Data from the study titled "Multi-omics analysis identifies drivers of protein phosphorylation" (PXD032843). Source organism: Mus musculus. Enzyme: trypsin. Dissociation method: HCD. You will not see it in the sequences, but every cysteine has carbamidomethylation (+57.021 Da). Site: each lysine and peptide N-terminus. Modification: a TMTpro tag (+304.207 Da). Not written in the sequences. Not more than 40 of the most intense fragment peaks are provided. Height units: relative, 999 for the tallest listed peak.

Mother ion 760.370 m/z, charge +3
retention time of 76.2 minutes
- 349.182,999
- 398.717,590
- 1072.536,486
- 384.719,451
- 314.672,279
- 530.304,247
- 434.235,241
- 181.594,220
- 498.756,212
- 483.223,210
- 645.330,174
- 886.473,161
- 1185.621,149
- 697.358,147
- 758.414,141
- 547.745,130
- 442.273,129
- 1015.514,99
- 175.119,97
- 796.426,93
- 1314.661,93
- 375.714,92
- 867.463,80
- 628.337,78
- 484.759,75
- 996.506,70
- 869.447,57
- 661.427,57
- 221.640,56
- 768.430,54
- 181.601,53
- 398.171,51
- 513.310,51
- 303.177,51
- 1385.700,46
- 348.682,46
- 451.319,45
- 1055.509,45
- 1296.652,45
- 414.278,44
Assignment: HADS(+79.97)VAELGEQIDNLQR
Estimated confidence: firm
Modifications: phosphorylation on S4
Matched intensity: 83%
Cleavages seen: 15 of 16
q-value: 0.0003
Precursor neutral mass: 2278.088 Da
Order taken from the database: N14-L15
Peak assignments: y1 175.119; b1^2 221.640; y2 303.177; b3^2 314.672; b4-H3PO4^2 349.182; b4^2 398.171; b5-H3PO4^2 398.717; a1 414.278; b6-H3PO4^2 434.235; b1 442.273; b6^2 483.223; b7-H3PO4^2 498.756; b2 513.310; y4 530.304; b7^2 547.745; b3 628.337; y5 645.330; b4-H3PO4 697.358; y6 758.414; b5-H3PO4 796.426; b6-H3PO4 867.463; y7-NH3 869.447; y7 886.473; b7-H3PO4 996.506; y8 1015.514; y9-NH3 1055.509; y9 1072.536; y10 1185.621; y11-H2O 1296.652; y11 1314.661; y12 1385.700